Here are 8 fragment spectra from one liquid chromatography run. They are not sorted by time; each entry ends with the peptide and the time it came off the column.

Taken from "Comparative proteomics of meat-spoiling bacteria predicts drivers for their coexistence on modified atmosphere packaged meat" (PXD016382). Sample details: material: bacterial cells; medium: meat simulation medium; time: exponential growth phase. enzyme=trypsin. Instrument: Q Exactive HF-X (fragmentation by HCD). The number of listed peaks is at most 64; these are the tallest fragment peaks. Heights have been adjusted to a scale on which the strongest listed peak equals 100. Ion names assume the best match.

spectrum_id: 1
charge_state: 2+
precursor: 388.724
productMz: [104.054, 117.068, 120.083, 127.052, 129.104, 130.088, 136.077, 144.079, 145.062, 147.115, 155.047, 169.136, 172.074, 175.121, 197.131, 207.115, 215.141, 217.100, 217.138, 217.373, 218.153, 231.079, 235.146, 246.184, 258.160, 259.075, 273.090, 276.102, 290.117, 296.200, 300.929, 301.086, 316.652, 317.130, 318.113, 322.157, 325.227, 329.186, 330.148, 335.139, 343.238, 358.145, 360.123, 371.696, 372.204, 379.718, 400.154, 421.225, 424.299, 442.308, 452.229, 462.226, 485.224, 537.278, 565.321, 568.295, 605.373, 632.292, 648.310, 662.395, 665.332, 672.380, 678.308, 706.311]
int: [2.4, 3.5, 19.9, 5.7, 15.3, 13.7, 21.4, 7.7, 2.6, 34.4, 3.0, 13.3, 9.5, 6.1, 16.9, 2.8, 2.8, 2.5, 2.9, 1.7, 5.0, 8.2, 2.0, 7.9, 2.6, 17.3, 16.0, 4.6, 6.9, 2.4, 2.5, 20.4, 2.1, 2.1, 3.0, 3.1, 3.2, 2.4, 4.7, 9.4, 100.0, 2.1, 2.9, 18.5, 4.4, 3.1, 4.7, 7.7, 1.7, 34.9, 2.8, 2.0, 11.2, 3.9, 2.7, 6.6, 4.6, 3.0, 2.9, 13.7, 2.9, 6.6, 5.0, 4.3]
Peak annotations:
| m/z | ion |
|---|---|
| 147.12 | y1 |
| 246.18 | y2 |
| 343.24 | y3 |
| 442.31 | y4 |
| 605.37 | y5 |
| 662.40 | y6 |
| 172.07 | b2 |
| 335.14 | b3 |
| 129.10 | y1-H2O |
| 130.09 | y1-NH3 |
| 325.23 | y3-H2O |
| 424.30 | y4-H2O |
| 155.05 | b2-NH3 |
| 317.13 | b3-H2O |
| 318.11 | b3-NH3 |
| 144.08 | a2 |
| 379.72 | parent-H2O++ |
| 169.14 | internal-VP-CO |
| 197.13 | internal-VP |
| 296.20 | internal-VPV |
| 136.08 | Imm-Y |
Suggested sequence: NGYVPVK (prob. 99%)
Eluted at 31.3 min

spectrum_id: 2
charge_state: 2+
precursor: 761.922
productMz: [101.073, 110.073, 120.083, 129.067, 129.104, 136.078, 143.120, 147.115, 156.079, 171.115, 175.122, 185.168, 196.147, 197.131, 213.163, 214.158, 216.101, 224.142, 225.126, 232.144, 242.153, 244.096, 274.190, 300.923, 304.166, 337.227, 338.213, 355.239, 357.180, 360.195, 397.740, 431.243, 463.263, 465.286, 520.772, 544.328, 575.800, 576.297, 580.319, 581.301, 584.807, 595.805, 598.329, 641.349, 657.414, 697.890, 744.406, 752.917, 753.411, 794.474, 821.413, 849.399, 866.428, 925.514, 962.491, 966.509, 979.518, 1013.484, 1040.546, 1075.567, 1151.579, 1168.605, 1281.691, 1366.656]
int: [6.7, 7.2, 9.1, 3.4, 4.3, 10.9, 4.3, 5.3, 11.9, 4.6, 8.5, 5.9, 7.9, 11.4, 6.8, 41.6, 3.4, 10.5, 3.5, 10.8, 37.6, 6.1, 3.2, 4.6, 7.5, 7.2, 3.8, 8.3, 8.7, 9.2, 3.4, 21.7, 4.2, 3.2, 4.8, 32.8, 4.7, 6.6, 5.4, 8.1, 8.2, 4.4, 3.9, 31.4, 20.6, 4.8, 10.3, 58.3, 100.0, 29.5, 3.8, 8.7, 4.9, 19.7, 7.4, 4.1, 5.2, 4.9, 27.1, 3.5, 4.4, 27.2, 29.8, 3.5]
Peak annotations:
| m/z | ion |
|---|---|
| 175.12 | y1 |
| 232.14 | y2 |
| 431.24 | y4 |
| 544.33 | y5 |
| 657.41 | y6 |
| 794.47 | y7 |
| 397.74 | y7++ |
| 925.51 | y8 |
| 463.26 | y8++ |
| 1040.55 | y9 |
| 520.77 | y9++ |
| 1168.61 | y10 |
| 584.81 | y10++ |
| 1281.69 | y11 |
| 641.35 | y11++ |
| 697.89 | y12++ |
| 242.15 | b2 |
| 355.24 | b3 |
| 598.33 | b5 |
| 866.43 | b7 |
| 979.52 | b8 |
| 1151.58 | y10-NH3 |
| 575.80 | y10-H2O++ |
| 576.30 | y10-NH3++ |
| 224.14 | b2-H2O |
| 225.13 | b2-NH3 |
| 337.23 | b3-H2O |
| 338.21 | b3-NH3 |
| 465.29 | b4-H2O |
| 580.32 | b5-H2O |
| 581.30 | b5-NH3 |
| 849.40 | b7-NH3 |
| 962.49 | b8-NH3 |
| 1075.57 | b9-NH3 |
| 101.07 | a1 |
| 214.16 | a2 |
| 752.92 | parent-H2O++ |
| 753.41 | parent-NH3++ |
| 216.10 | internal-QD-CO |
| 244.10 | internal-QD |
| 357.18 | internal-IQD |
| 110.07 | Imm-H |
Suggested sequence: QIIQDMHILAQGR (prob. 99%)
Eluted at 46.8 min

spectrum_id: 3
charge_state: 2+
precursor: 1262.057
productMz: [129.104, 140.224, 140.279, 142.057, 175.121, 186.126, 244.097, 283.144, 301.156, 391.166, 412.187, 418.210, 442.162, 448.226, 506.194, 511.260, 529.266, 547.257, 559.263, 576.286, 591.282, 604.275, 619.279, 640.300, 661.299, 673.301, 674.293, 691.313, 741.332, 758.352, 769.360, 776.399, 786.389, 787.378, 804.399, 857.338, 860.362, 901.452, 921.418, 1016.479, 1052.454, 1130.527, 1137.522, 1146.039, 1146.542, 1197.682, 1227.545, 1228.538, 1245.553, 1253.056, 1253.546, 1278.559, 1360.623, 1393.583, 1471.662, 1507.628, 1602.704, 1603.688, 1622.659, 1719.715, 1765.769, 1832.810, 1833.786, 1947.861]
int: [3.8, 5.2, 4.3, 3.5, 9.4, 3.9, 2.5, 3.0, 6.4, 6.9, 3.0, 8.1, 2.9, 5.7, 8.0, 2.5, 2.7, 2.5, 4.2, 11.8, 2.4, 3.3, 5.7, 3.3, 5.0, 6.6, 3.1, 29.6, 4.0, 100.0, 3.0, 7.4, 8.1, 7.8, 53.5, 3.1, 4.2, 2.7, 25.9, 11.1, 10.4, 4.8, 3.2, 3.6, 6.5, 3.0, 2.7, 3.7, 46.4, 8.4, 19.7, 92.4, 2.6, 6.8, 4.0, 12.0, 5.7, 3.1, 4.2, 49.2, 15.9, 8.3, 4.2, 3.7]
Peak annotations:
| m/z | ion |
|---|---|
| 175.12 | y1 |
| 418.21 | y3 |
| 547.26 | y4 |
| 604.28 | y5 |
| 661.30 | y6 |
| 758.35 | y7 |
| 921.42 | y8 |
| 1052.45 | y9 |
| 1278.56 | y11 |
| 1393.58 | y12 |
| 1507.63 | y13 |
| 1622.66 | y14 |
| 1719.72 | y15 |
| 860.36 | y15++ |
| 1832.81 | y16 |
| 186.13 | b2 |
| 301.16 | b3 |
| 448.23 | b4 |
| 576.29 | b5 |
| 691.31 | b6 |
| 804.40 | b7 |
| 901.45 | b8 |
| 1016.48 | b9 |
| 1130.53 | b10 |
| 1245.55 | b11 |
| 1471.66 | b13 |
| 1602.70 | b14 |
| 1765.77 | b15 |
| 741.33 | y7-NH3 |
| 283.14 | b3-H2O |
| 559.26 | b5-NH3 |
| 673.30 | b6-H2O |
| 674.29 | b6-NH3 |
| 786.39 | b7-H2O |
| 787.38 | b7-NH3 |
| 1227.55 | b11-H2O |
| 1228.54 | b11-NH3 |
| 776.40 | a7 |
| 1253.06 | parent-H2O++ |
| 1253.55 | parent-NH3++ |
| 244.10 | internal-QD |
| 391.17 | internal-DFQ |
| 442.16 | internal-PDND |
| 506.19 | internal-DFQD |
Suggested sequence: GKDFQDLPDNDPEMYPGGENER (prob. 99%)
Eluted at 42.9 min

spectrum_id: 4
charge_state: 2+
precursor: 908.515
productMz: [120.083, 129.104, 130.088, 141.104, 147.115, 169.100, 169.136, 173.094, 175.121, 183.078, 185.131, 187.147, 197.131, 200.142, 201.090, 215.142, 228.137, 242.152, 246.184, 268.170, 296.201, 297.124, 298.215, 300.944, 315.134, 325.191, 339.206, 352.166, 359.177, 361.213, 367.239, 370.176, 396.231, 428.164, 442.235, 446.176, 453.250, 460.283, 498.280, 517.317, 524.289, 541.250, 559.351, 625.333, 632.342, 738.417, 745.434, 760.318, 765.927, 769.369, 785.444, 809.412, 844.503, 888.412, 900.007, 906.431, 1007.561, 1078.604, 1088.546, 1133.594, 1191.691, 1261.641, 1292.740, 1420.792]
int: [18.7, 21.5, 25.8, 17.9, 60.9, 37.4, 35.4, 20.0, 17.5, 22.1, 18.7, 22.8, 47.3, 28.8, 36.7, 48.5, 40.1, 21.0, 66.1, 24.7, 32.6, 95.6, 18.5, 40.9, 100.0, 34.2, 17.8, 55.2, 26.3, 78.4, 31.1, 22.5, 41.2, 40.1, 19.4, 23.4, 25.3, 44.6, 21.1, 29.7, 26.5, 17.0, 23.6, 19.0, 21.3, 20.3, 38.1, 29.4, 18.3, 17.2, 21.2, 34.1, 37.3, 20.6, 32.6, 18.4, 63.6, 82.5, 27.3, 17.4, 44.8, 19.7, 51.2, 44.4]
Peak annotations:
| m/z | ion |
|---|---|
| 175.12 | y1 |
| 517.32 | y4 |
| 632.34 | y5 |
| 745.43 | y6 |
| 844.50 | y7 |
| 1007.56 | y8 |
| 1078.60 | y9 |
| 1191.69 | y10 |
| 1292.74 | y11 |
| 1420.79 | y12 |
| 169.10 | b2 |
| 268.17 | b3 |
| 396.23 | b4 |
| 524.29 | b5 |
| 625.33 | b6 |
| 738.42 | b7 |
| 765.93 | y13-H2O++ |
| 141.10 | a2 |
| 900.01 | parent-NH3++ |
| 325.19 | internal-PVQ |
| 453.25 | internal-PVQQ |
Suggested sequence: APVQQTLAYVLDQTLR (prob. 99%)
Eluted at 65.2 min

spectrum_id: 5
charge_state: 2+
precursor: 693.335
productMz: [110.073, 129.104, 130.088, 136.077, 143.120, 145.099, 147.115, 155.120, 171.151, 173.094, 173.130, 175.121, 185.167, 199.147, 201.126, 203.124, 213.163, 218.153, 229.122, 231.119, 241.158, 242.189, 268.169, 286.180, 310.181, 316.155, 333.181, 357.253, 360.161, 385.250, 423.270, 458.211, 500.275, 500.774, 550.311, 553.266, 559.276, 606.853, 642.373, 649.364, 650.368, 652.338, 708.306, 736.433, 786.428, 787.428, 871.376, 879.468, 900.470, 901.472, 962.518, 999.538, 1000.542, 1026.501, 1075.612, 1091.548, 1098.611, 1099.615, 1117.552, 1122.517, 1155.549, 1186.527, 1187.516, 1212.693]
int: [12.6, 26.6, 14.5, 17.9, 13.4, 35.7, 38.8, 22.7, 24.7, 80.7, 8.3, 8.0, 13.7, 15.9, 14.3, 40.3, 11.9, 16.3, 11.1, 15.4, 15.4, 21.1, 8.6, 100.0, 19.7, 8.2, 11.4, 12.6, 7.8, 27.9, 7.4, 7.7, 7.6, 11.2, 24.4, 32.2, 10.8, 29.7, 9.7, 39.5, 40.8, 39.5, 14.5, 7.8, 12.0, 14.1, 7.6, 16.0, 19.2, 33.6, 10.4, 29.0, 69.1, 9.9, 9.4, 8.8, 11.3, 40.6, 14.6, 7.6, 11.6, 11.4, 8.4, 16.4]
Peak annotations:
| m/z | ion |
|---|---|
| 147.12 | y1 |
| 218.15 | y2 |
| 333.18 | y3 |
| 553.27 | y5 |
| 652.34 | y6 |
| 879.47 | y8 |
| 1026.50 | y9 |
| 1155.55 | y10 |
| 231.12 | b2 |
| 360.16 | b3 |
| 129.10 | y1-H2O |
| 130.09 | y1-NH3 |
| 201.13 | y2-NH3 |
| 316.16 | y3-NH3 |
| 1091.55 | y10-CH4SO |
| 203.12 | a2 |
| 136.08 | Imm-Y |
Suggested sequence: VMEM[+15.9949]NIVGYDAK (prob. 99%)
Eluted at 40.3 min

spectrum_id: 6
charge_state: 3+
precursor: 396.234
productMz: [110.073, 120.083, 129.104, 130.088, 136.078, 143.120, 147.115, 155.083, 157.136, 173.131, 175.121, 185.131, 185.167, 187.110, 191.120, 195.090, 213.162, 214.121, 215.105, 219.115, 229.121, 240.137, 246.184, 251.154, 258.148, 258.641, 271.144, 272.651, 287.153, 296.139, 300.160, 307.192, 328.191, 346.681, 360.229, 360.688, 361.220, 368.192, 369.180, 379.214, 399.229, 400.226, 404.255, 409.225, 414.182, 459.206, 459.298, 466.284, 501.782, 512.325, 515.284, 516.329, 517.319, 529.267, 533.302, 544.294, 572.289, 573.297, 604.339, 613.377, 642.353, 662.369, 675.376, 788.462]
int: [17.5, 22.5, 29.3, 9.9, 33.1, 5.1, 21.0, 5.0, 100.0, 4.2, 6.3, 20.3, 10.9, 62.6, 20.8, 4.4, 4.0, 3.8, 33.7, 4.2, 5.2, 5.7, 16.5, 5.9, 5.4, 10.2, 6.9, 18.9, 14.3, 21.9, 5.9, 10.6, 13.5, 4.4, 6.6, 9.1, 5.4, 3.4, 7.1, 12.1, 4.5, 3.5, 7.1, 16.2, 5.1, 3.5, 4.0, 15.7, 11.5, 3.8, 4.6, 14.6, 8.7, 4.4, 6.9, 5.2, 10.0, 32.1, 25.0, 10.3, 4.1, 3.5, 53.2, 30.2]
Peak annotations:
| m/z | ion |
|---|---|
| 147.12 | y1 |
| 404.26 | y3 |
| 533.30 | y4 |
| 604.34 | y5 |
| 675.38 | y6 |
| 788.46 | y7 |
| 501.78 | y9++ |
| 185.13 | b2 |
| 300.16 | b3 |
| 399.23 | b4 |
| 129.10 | y1-H2O |
| 130.09 | y1-NH3 |
| 258.15 | y2-H2O |
| 515.28 | y4-H2O |
| 258.64 | y4-NH3++ |
| 157.14 | a2 |
| 328.19 | internal-IDV |
| 400.23 | internal-AAEK |
Suggested sequence: AIDVIAAEKEK (prob. 99%)
Likely also present: GTHIYPGVNVK, 3+, precursor 395.56. Ions: y2 246.18, b3 296.14, y3 360.23, b4 409.23, y4 459.30, b5 572.29, y6 613.38
Eluted at 35.2 min

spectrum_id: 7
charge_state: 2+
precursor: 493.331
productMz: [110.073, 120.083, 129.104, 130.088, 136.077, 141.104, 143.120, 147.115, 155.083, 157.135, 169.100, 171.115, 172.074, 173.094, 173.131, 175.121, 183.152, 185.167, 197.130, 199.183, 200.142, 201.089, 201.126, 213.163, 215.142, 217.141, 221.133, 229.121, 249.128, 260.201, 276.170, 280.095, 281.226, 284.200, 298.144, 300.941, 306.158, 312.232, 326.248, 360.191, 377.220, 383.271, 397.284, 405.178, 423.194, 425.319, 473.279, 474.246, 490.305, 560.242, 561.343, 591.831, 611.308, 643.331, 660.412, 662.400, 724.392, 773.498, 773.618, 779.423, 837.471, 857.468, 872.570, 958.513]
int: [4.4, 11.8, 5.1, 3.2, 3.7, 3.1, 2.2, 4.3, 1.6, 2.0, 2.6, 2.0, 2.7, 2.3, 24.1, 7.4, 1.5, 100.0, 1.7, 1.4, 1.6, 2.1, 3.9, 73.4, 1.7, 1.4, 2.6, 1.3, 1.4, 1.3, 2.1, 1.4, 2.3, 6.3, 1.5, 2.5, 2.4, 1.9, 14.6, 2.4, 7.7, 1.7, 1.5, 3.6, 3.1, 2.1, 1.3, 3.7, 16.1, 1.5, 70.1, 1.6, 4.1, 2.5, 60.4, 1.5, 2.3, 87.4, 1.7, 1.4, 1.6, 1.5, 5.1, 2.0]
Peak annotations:
| m/z | ion |
|---|---|
| 175.12 | y1 |
| 276.17 | y2 |
| 377.22 | y3 |
| 490.31 | y4 |
| 561.34 | y5 |
| 660.41 | y6 |
| 773.50 | y7 |
| 872.57 | y8 |
| 213.16 | b2 |
| 326.25 | b3 |
| 425.32 | b4 |
| 360.19 | y3-NH3 |
| 473.28 | y4-NH3 |
| 185.17 | a2 |
| 143.12 | internal-VA-CO |
| 171.12 | internal-VA |
| 197.13 | internal-LT-H2O |
| 215.14 | internal-LT |
| 284.20 | internal-IVA |
| 312.23 | internal-VIV |
| 383.27 | internal-VIVA |
| 397.28 | internal-IVAL |
Suggested sequence: LVIVALTTR (prob. 99%)
Eluted at 51.4 min

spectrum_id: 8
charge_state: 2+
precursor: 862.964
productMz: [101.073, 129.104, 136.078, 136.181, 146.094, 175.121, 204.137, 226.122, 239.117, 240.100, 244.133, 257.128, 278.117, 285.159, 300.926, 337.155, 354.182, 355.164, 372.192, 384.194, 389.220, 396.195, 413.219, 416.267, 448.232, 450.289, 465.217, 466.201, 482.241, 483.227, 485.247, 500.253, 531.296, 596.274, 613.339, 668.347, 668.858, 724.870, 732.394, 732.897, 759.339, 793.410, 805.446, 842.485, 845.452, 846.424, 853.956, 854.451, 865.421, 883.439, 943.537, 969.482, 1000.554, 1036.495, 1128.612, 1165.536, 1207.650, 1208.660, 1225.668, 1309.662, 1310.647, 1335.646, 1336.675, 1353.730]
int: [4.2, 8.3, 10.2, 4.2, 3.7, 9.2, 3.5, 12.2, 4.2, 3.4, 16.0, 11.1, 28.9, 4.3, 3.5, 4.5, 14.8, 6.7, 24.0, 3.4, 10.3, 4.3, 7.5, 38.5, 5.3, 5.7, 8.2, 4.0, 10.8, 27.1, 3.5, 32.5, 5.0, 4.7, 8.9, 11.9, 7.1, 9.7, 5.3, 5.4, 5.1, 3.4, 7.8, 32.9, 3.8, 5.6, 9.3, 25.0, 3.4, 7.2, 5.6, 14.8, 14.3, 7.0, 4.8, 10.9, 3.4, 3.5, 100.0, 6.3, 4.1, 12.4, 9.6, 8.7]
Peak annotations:
| m/z | ion |
|---|---|
| 175.12 | y1 |
| 416.27 | y4 |
| 531.30 | y5 |
| 842.49 | y8 |
| 943.54 | y9 |
| 1000.55 | y10 |
| 1128.61 | y11 |
| 1225.67 | y12 |
| 613.34 | y12++ |
| 1353.73 | y13 |
| 805.45 | y15++ |
| 244.13 | b2 |
| 372.19 | b3 |
| 500.25 | b4 |
| 883.44 | b8 |
| 1309.66 | b12 |
| 1207.65 | y12-H2O |
| 668.86 | y13-NH3++ |
| 732.39 | y14-H2O++ |
| 226.12 | b2-H2O |
| 354.18 | b3-H2O |
| 355.16 | b3-NH3 |
| 482.24 | b4-H2O |
| 483.23 | b4-NH3 |
| 865.42 | b8-H2O |
| 853.96 | parent-H2O++ |
| 854.45 | parent-NH3++ |
| 257.13 | internal-QQ |
| 384.19 | internal-PQGT |
| 101.07 | Imm-Q |
| 732.90 | y14-H2O++ iso1 |
| 1208.66 | y12-H2O iso1 |
Suggested sequence: DKQQPQGTPTLDGLAR (prob. 99%)
Eluted at 39.8 min